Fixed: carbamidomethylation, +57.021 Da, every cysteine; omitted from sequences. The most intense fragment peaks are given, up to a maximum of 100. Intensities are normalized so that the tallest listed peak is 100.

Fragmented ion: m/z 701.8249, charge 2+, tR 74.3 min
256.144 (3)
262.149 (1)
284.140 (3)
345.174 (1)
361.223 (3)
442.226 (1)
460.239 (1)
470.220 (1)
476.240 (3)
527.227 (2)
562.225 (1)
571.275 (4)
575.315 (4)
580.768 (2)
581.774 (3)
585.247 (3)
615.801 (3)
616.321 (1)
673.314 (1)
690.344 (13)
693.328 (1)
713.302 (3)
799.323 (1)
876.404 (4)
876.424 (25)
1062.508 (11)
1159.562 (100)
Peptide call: DGAPWWDVDVSR
Chance of being right: 0.99
Mods: none
Molecular formula: C63H87N17O20
Cleavages seen: 9 of 11
Precursor neutral mass: 1401.635 Da
Residues the ladder does not order: D1-G2, S11-R12
Assignments: PW-CO internal = 256.144; y2 = 262.149; PW internal = 284.140; y3 = 361.223; PWW internal = 470.220; y4 = 476.240; b5 = 527.227; y9-H2O++ = 571.275; y5 = 575.315; PWWD internal = 585.247; y10++ = 615.801; y6-NH3 = 673.314; y6 = 690.344; b6 = 713.302; y7 = 876.424; y8 = 1062.508; y9 = 1159.562

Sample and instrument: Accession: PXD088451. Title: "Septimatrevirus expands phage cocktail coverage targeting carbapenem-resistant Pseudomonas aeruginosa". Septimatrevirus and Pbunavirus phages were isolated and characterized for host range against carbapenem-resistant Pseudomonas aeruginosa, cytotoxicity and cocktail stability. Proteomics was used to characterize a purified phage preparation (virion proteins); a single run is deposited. Cleavage enzyme: trypsin. The measurements were made on timsTOF HT.